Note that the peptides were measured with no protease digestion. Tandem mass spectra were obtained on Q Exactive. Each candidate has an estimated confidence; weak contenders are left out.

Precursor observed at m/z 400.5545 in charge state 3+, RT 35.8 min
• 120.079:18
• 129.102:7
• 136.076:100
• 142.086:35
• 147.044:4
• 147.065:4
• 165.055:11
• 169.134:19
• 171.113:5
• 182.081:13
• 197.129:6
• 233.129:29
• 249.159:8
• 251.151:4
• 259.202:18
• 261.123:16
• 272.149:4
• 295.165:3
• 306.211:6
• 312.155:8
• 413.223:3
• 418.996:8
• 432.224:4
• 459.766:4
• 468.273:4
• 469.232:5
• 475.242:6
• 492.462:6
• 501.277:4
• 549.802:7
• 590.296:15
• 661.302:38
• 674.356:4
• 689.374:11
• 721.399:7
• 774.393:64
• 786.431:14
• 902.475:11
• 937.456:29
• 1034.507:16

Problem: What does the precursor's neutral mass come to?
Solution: 1198.642 Da, from (m/z − 1.00728) × 3.

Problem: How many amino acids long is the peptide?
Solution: Number of residues: 10.

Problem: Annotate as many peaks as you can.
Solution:
  182.08 y(1) +Y
  295.17 y(2) +L
  432.22 y(3) +H
  674.36 y(5) +NK
  902.48 y(7) +DL
  501.28 y(8)^2+ +V
  549.80 y(9)^2+ +P
  272.15 y(4)-NH3^2+
  171.11 a(2)
  312.16 internal PVD
  136.08 imm. Y

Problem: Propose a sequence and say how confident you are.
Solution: TPVDLNKHLY
Probability correct: 0.99
Apparently also in the isolation window: YPYLADRHY (3+, m/z 399.86): b(2) 261.12, y(3) 475.24, y(5) 661.30, y(6) 774.39, y(7) 937.46, y(8) 1034.51